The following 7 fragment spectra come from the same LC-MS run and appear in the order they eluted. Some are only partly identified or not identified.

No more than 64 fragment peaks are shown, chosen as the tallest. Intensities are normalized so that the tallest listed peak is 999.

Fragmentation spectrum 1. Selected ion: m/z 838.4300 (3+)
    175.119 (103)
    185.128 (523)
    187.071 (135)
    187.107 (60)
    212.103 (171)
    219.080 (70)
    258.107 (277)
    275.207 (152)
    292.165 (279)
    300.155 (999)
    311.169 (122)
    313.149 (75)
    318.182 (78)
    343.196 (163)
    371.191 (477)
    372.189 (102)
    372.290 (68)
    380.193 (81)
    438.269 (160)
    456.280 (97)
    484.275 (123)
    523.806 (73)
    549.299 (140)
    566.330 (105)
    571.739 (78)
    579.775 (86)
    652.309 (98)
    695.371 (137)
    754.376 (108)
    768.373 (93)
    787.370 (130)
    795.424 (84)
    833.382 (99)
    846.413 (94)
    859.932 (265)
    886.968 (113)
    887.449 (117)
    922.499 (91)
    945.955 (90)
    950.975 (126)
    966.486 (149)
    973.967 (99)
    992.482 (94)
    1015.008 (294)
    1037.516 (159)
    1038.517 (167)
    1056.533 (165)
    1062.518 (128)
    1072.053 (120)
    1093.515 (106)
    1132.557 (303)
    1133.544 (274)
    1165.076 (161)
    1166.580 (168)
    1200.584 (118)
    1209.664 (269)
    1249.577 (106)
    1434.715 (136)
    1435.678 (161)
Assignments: 275.21 y2 +KK | 438.27 y3 +Y | 566.33 y4 +Q | 695.37 y5 +E | 922.50 y7 +QV | 1037.52 y8 +D | 1166.58 y9 +E | 652.31 y10²⁺ +H | 950.98 y15²⁺ | 1015.01 y16²⁺ +Q | 185.13 b2 +LA | 300.16 b3 +D | 371.19 b4 +A | 484.28 b5 +L | 1209.66 b11 | 859.93 b15²⁺ | 973.97 b17²⁺ +VE | 549.30 y4-NH3 | 787.37 b14-NH3²⁺ | 343.20 a4 | 456.28 a5 | 187.07 int AD | 258.11 int QE | 292.17 int YK | 1038.52 y8 iso1
Likeliest peptide: LADALQELRAQHEDQVEQYKK isolated at M+1 (confidence 90%)
Monoisotopic mass: 2511.2718 Da

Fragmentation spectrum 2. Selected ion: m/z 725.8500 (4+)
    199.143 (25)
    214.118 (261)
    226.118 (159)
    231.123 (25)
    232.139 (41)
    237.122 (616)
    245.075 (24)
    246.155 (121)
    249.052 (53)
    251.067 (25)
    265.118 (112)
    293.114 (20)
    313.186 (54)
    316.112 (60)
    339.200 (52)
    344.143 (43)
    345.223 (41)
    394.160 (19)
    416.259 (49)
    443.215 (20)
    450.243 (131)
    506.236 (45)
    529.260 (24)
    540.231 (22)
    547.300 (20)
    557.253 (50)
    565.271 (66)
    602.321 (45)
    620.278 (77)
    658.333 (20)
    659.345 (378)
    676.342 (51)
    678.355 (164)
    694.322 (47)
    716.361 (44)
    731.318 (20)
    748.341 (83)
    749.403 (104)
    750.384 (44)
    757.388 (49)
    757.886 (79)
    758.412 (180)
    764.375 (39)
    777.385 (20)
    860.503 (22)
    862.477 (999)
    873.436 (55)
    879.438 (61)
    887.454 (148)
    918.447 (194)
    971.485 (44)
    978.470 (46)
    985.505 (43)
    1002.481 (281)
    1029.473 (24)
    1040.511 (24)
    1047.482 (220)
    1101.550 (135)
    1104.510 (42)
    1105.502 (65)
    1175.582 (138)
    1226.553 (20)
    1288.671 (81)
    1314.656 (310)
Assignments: 246.16 y2 +AR | 506.24 y4 +ME | 620.28 y5 +N | 748.34 y6 +Q | 918.45 y8 +GL | 1047.48 y9 +E | 1175.58 y10 +K | 1288.67 y11 +L | 757.39 y13²⁺ +PQ | 1040.51 y18²⁺ | 879.44 y23³⁺ | 265.12 b2 +TY | 394.16 b3 +E | 694.32 b12²⁺ | 731.32 y6-NH3 | 1029.47 y9-H2O | 237.12 a2 | 316.11 int EEG | 339.20 int PQL | 757.89 y13²⁺ iso1
Likeliest peptide: TYEEGLKHEAN(+0.98)NPQLKEGLQNMEAR (confidence 40%) / TYEEGLKHEANN(+0.98)PQLKEGLQNMEAR (confidence 30%) / TYEEGLKHEANNPQ(+0.98)LKEGLQNMEAR (confidence 25%)
The peaks do not settle the modification site.

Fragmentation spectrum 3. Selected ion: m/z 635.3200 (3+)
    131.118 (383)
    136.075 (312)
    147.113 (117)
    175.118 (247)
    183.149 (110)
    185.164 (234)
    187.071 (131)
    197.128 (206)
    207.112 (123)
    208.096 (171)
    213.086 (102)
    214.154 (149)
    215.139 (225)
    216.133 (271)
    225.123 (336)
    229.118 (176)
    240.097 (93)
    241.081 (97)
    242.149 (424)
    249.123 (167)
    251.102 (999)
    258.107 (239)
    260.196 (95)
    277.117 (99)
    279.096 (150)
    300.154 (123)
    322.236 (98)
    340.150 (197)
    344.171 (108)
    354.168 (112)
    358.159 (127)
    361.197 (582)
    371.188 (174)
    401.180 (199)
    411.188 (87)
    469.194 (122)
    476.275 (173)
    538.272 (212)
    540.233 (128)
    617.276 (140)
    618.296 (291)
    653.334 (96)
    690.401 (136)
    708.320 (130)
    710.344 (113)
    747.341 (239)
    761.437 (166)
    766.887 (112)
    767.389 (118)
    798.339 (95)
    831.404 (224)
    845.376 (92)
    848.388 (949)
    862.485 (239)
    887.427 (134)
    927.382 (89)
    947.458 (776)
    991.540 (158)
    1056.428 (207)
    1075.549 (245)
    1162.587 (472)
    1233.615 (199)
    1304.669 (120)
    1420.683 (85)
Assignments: 175.12 y1 +R | 361.20 y2 +W | 618.30 y4 +QE | 747.34 y5 +E | 848.39 y6 +T | 947.46 y7 +V | 1075.55 y8 +K | 538.27 y8²⁺ | 1162.59 y9 +S | 1233.62 y10 +A | 1304.67 y11 +A | 710.34 y12²⁺ +D | 766.89 y13²⁺ +L | 831.40 y14²⁺ +E | 242.15 b2 +LQ | 371.19 b3 +E | 344.17 y2-NH3 | 225.12 b2-NH3 | 354.17 b3-NH3 | 214.15 a2 | 187.07 int DA | 216.13 int SK | 229.12 int LD | 240.10 int QE-H2O | 258.11 int QE | 300.15 int LDA | 340.15 int ELD-H2O | 358.16 int ELD | 767.39 y13²⁺ iso1
Likeliest peptide: LQELDAASKVTEQEWR isolated at M+1 (confidence 90%)
Monoisotopic mass: 1901.9483 Da

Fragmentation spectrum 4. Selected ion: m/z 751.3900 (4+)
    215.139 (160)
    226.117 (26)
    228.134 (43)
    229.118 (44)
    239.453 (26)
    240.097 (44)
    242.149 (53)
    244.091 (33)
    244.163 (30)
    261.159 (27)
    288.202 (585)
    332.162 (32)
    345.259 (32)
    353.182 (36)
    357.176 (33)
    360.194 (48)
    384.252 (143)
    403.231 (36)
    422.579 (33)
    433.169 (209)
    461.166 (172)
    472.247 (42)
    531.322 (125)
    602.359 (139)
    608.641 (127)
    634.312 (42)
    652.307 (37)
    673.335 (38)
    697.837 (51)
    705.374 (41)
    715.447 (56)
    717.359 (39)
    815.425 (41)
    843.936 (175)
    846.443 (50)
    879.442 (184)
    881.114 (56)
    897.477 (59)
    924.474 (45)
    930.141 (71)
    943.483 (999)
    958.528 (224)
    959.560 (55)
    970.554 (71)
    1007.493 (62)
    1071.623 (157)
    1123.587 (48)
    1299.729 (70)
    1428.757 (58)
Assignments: 288.20 y2 +IR | 403.23 y3 +D | 531.32 y4 +K | 602.36 y5 +A | 715.45 y6 +I | 958.53 y8 +NE | 1071.62 y9 +L | 1299.73 y11 +DI | 215.14 b2 +TL | 472.25 b4 +EQ | 697.84 b13-NH3²⁺ | 357.18 int QDI
Likeliest peptide: TLEQTGHVSSENKYQDILNEIAKDIR isolated at M+1 (confidence 80%) / none of these (confidence 20%)

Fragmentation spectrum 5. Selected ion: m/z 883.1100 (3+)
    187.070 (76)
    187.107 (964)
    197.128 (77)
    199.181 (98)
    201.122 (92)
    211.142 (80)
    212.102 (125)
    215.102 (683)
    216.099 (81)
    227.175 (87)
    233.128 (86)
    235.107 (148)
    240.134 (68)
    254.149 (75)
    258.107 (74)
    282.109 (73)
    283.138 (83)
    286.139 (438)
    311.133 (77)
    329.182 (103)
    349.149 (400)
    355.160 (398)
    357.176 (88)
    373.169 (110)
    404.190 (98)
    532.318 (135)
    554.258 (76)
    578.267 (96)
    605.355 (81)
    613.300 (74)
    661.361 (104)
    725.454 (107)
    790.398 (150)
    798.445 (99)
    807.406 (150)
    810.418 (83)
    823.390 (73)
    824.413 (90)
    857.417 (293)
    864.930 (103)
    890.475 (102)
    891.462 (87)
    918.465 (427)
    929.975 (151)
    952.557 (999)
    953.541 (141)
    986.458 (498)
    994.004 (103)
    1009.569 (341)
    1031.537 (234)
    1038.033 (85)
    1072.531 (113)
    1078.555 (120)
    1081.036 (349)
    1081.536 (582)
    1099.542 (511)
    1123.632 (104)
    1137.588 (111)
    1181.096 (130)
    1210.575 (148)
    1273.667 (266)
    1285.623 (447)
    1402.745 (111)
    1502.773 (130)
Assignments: 532.32 y4 | 661.36 y5 +E | 790.40 y6 +E | 918.47 y7 +Q | 1031.54 y8 +L | 1273.67 y10 +EL | 1502.77 y12 +TQ | 929.98 y15²⁺ +LQD | 994.00 y16²⁺ +Q | 1081.04 y18²⁺ +SS | 1137.59 y19²⁺ +L | 1181.10 y20²⁺ +S | 215.10 b2 +DV | 286.14 b3 +A | 373.17 b4 +S | 1072.53 y18-NH3²⁺ | 355.16 b4-H2O | 187.11 a2 | 199.18 int LL-CO | 201.12 int SL | 216.10 int SQ | 227.18 int LL | 258.11 int QE | 329.18 int SQL | 357.18 int LQD | 1081.54 y18²⁺ iso1
Likeliest peptide: DVASLSSQLQDTQELLQEETRQK isolated at M+1 (confidence 90%)
Monoisotopic mass: 2645.3144 Da

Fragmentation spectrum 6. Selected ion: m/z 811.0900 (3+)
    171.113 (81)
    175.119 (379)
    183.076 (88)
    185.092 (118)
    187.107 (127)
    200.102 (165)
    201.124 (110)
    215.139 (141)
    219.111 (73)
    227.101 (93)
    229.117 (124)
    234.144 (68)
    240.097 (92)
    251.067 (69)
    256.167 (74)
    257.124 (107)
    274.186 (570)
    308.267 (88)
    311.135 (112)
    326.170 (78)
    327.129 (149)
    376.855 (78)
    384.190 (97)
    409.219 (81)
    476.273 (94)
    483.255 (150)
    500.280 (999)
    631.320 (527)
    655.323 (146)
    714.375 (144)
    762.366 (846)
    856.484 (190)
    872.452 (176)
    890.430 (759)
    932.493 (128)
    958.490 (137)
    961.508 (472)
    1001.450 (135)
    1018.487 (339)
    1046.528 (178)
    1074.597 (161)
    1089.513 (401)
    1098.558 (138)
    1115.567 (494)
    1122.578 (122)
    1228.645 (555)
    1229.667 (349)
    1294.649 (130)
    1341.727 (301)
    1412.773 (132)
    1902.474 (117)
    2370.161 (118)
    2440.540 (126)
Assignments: 175.12 y1 +R | 274.19 y2 +V | 500.28 y4 +PE | 631.32 y5 +M | 762.37 y6 +M | 890.43 y7 +Q | 1018.49 y8 +Q | 1089.51 y9 +A | 958.49 y16²⁺ | 1122.58 y19²⁺ +NTL | 187.11 b2 +VS | 1115.57 b10 | 1228.65 b11 +L | 1341.73 b12 +I | 1412.77 b13 +A | 483.26 y4-NH3 | 1001.45 y8-NH3 | 384.19 b4-H2O | 200.10 int AQ | 201.12 int LD-CO | 215.14 int TL | 227.10 int PE | 229.12 int LD | 257.12 int QQ | 326.17 int PEV
Likeliest peptide: VSNTLESRLDLIAQQMMPEVR isolated at M+1 (confidence 90%)
Monoisotopic mass: 2429.2407 Da

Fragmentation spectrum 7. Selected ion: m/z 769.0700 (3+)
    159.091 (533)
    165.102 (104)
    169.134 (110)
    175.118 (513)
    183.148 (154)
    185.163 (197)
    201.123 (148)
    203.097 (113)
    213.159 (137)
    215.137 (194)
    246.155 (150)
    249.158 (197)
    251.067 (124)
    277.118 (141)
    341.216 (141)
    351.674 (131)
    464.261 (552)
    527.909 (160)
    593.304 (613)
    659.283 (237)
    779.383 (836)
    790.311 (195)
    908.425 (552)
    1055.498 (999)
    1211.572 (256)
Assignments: 175.12 y1 +R | 246.16 y2 +A | 464.26 y4 +AF | 593.30 y5 +E | 779.38 y6 +W | 908.43 y7 +E | 1055.50 y8 +F | 1211.57 y10 +GV | 185.16 int IV-CO | 213.16 int IV | 277.12 int FE | 341.22 int QIV | 159.09 Imm-W
Likeliest peptide: AKQIVWNGPVGVFEWEAFAR isolated at M+1 (confidence 90%)
Monoisotopic mass: 2303.1851 Da

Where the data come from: Sample organism: Homo sapiens. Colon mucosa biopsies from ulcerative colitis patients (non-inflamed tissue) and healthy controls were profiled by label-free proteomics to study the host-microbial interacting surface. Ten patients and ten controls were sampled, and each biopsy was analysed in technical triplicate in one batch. Experimental condition: material: colon mucosa biopsy (sigmoid); clinical group: ulcerative colitis (non-inflamed tissue); method: nanoLC C18, Q Exactive Plus, positive DDA, label-free. Enzyme: trypsin. Fragmentation | HCD.